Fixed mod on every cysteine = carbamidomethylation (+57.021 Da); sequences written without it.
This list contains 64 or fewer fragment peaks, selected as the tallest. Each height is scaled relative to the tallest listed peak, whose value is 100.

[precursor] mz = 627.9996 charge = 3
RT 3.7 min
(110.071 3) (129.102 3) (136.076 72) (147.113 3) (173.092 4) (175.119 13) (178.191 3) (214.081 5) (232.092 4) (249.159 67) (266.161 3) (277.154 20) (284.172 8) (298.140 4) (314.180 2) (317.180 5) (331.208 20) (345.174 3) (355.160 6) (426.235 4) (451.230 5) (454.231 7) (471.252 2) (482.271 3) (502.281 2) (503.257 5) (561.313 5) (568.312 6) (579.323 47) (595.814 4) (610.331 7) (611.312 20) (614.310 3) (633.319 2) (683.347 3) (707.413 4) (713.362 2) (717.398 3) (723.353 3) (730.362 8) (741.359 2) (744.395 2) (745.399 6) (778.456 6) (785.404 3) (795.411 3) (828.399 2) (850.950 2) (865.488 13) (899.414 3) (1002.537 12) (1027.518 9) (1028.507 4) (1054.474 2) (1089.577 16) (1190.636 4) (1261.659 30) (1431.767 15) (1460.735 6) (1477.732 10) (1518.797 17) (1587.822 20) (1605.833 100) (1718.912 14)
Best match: YLSSGIATSHSAKPPTHK, probability 99%
PTMs: none; Chemical formula: C83H132N24O26; Mass error: +1.3 ppm; Intensity explained: 72%; Observed mass: 1880.977 Da; Order not shown by the fragments: G5-I6, P15-T16
Peak assignments:
110.071,imm H
129.102,y1-H2O
136.076,imm Y
147.113,y1
173.092,int AT
214.081,int SSG-H2O
232.092,int SSG
249.159,a2
266.161,y2-H2O
277.154,b2
284.172,y2
345.174,int LSSG
482.271,y4
561.313,y5-H2O
579.323,y5
595.814,y11(2+)
707.413,y6
778.456,y7
850.950,y17-H2O(2+)
865.488,y8
1002.537,y9
1089.577,y10
1261.659,y12
1431.767,y14
1518.797,y15
1587.822,y16-H2O
1605.833,y16
1718.912,y17

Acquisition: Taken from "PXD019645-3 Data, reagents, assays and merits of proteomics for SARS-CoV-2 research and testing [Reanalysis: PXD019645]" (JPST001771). Sample conditions: material: cells. Proteins were cut into peptides with trypsin. Instrument of acquisition: Orbitrap Fusion Lumos.